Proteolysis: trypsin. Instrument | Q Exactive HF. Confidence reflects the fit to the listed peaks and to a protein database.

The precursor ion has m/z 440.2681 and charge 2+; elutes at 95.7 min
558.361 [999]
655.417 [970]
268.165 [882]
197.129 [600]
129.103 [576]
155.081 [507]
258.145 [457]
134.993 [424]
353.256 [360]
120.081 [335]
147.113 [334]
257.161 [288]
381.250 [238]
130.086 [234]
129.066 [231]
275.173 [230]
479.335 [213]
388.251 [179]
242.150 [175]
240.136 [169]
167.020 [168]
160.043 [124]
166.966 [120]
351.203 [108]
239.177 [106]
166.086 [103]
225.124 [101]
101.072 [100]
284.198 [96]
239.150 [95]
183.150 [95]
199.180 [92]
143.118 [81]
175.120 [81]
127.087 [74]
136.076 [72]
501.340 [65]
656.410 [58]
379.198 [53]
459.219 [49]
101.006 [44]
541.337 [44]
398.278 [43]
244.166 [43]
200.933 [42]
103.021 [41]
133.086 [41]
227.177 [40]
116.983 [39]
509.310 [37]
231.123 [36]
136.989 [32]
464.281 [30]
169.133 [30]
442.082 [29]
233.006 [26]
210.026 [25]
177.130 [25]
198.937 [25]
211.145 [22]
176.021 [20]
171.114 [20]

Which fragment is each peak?
147.113 y1+
275.173 y2+
388.251 y3+
501.340 y4+
558.361 y5+
655.417 y6+
225.124 b2+
379.198 b4+
129.103 y1-H2O+
130.086 y1-NH3+
257.161 y2-H2O+
258.145 y2-NH3+
541.337 y5-NH3+
197.129 a2+
351.203 a4+
268.165 internal-IPG
284.198 internal-GLI
381.250 internal-IPGL
509.310 internal-PGLIQ
101.072 imm Q

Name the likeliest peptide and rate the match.
[Gln->pyro-Glu]-QIPGLIQK
ID confidence: 0.99

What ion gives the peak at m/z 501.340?
The peak at m/z 501.340 is the ion y4+, which here means the last 4 residues (LIQK), charge 1+.